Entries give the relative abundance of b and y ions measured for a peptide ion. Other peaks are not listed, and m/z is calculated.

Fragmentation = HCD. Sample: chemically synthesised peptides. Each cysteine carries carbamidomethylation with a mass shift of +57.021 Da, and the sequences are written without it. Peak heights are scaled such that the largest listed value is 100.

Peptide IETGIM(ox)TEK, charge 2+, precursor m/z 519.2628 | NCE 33
147.113 6 y1
243.134 55 b2
276.155 5 y2
344.182 3 b3
377.203 14 y3
398.199 4 y7++
401.203 3 b4
524.238 23 y4
637.323 8 y5
694.344 28 y6
795.392 100 y7
924.434 37 y8

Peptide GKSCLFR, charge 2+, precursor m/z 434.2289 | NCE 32
175.119 13 y1
186.124 21 b2
273.156 3 b3
322.187 6 y2
405.718 10 y6++
435.271 8 y3
595.302 21 y4
682.334 100 y5

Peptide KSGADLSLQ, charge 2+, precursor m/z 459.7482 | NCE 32
147.076 100 y1
216.134 2 b2
260.160 15 y2
344.193 3 b4
459.220 14 b5
460.277 4 y4
572.304 11 b6
659.336 25 b7
772.420 15 b8

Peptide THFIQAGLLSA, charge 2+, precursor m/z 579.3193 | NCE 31
177.087 66 y2
239.114 18 b2
290.171 9 y3
314.166 2 b5++
349.685 4 b6++
378.195 16 b7++
386.182 23 b3
434.737 5 b8++
499.266 13 b4
534.795 4 b10++
627.325 15 b5
698.362 14 b6
755.383 79 b7
868.468 100 b8
981.552 19 b9

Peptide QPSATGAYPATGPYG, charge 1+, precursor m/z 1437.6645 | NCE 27
336.155 4 y3
393.177 4 y4
485.235 2 b5
494.225 7 y5
613.294 5 b7
662.314 100 y7
776.357 21 b8
825.378 24 y8
953.436 4 y10
1045.495 4 b11
1054.484 2 y11
1102.516 3 b12
1309.606 2 y14